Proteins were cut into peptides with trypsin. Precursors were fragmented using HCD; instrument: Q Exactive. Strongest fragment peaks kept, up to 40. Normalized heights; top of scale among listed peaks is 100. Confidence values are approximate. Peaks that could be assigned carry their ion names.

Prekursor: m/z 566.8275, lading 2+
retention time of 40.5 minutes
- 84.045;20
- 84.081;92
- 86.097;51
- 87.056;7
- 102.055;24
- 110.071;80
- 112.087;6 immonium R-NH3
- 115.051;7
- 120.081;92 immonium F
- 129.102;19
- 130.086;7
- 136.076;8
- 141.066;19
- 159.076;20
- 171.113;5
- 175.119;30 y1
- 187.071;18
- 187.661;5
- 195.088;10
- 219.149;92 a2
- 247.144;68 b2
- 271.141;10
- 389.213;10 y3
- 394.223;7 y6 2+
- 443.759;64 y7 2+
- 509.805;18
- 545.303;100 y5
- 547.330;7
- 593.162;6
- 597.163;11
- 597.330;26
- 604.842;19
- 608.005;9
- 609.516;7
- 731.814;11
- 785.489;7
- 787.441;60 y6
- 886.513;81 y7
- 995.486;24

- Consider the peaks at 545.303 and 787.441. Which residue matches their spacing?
  Subtraction gives 242.138, which matches the residue mass of lysine (K) with a diglycine remnant of ubiquitin (242.138).

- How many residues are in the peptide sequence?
  A total of 9 residues.

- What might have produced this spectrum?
  #1 FVVK[GG]GVVDR, 99%

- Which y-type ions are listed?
  y1, y3, y5, y6 and y7.